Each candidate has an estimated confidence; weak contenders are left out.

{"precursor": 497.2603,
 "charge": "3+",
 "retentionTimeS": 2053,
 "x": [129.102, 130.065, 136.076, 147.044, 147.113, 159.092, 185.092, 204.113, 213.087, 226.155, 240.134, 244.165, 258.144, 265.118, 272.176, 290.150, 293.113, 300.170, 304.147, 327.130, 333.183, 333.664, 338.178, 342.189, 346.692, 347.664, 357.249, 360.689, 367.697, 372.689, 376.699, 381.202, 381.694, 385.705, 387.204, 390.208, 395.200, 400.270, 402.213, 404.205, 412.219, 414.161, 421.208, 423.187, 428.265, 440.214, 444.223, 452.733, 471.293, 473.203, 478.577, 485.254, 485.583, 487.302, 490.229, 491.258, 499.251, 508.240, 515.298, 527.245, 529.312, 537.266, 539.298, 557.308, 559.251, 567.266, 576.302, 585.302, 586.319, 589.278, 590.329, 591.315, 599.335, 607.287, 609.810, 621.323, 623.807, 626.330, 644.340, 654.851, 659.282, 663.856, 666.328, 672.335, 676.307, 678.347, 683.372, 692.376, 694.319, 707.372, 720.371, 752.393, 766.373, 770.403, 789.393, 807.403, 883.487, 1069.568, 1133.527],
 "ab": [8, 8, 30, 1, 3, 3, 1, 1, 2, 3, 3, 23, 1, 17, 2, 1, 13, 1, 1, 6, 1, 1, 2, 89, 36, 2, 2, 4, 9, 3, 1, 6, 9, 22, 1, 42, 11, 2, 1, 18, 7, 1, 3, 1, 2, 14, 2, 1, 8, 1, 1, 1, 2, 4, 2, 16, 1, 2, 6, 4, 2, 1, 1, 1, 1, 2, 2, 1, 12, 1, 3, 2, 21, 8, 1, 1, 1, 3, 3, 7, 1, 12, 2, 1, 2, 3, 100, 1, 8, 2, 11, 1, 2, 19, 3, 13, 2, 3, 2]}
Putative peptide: YEKWLSPDNIPK
Estimated confidence: almost certain
Other possibilities: n/a
PTMs: none
Monoisotopic mass: 1488.7613 Da
Error: -1.5 ppm
Share of listed intensity explained: 74%
Backbone bonds with an ion: 11 of 11
Measured neutral mass: 1488.759 Da
Order taken from the database: none
Peak annotations:
ion	m/z
y1-H2O	129.102
imm. Y	136.076
y1	147.113
imm. W	159.092
int. SP	185.092
int. PD	213.087
y2-H2O	226.155
int. EK-H2O	240.134
y2	244.165
int. EK	258.144
a2	265.118
int. WL-CO	272.176
b2	293.113
int. WL	300.170
b4^2	304.147
int. PDN	327.130
y6-H2O^2	333.183
y6^2	342.189
y3	357.249
b5^2	360.689
y7-H2O^2	376.699
y7^2	385.705
int. WLS	387.204
b6-H2O^2	395.200
b6^2	404.205
int. SPDN	414.161
b3	421.208
int. KWL	428.265
int. PDNI	440.214
int. EKW	444.223
b7^2	452.733
y4	471.293
prec-H2O^3	491.258
int. KWLS	515.298
int. PDNIP	537.266
int. EKWL	557.308
b9^2	567.266
y5	586.319
b4-H2O	589.278
y10-H2O^2	590.329
y10^2	599.335
b4	607.287
b10^2	623.807
y11-H2O^2	654.851
y11^2	663.856
b11^2	672.335
y6	683.372
a5	692.376
b5	720.371
y7-H2O	752.393
y7	770.403
b6-H2O	789.393
b6	807.403
y8	883.487
y9	1069.568
b9	1133.527

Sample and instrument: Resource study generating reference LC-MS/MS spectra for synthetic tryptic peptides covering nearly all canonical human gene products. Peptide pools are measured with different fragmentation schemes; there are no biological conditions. Sample conditions: run type: standard. Fragmentation was done with HCD. The peptides are synthetic standards.